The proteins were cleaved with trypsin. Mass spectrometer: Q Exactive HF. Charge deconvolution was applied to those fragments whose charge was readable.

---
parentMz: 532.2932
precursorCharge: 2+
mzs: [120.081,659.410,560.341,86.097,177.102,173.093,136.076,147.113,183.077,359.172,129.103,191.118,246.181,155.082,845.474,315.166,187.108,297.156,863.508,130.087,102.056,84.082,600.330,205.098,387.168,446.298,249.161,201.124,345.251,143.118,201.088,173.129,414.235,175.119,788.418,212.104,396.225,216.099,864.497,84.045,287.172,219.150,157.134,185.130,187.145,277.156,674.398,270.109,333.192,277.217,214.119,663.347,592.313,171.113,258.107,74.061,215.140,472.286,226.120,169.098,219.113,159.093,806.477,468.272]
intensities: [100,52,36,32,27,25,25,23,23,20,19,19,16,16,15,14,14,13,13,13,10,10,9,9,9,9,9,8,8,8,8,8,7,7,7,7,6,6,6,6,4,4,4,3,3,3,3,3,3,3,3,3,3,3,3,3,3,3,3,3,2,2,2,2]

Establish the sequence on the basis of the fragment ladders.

Neutral precursor mass: 1062.572 Da, from m/z 532.2932 at charge 2+.

y ions read from the C-terminal end; the starting point is water plus a proton (19.018):
y1 147.113: +128.095 = K
y2 246.181: +99.068 = V
y3 345.251: +99.070 = V
y4 446.298: +101.047 = T
y5 560.341: +114.043 = N
y6 659.410: +99.069 = V
y7 806.477: +147.067 = F
y8 863.508: +57.031 = G
MH+ minus the last y ion: 200.07 = a gap (could be A + E, or C + P, in either order)

b ions read from the N-terminal end; the starting point is a proton (1.007):
b2 201.088: +200.081 = a gap (could be A + E, or C + P, in either order)
b3 258.107: +57.019 = G

These singly charged ions give only part of the sequence: <200.081>GFVNTVVK.

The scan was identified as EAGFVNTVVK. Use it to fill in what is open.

EA accounts for the 200.081 gap (calc. 200.080).
The peptide's calculated mass is 1062.571 Da.

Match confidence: 99%
Marked peaks: 74.061 Imm-T | 84.045 Imm-E-H2O | 84.082 Imm-K-NH3 | 102.056 a1 | 120.081 Imm-F | 129.103 y1-H2O | 130.087 y1-NH3 | 147.113 y1 | 173.093 a2 | 173.129 int(TV-CO) | 177.102 int(GF-CO) | 183.077 b2-H2O | 201.088 b2 | 201.124 int(TV) | 205.098 int(GF) | 214.119 int(VN) | 216.099 int(NT) | 246.181 y2 | 258.107 b3 | 297.156 int(VNT-H2O) | 315.166 int(VNT) | 345.251 y3 | 387.168 b4-H2O | 414.235 int(VNTV) | 446.298 y4 | 560.341 y5 | 659.410 y6 | 806.477 y7 | 863.508 y8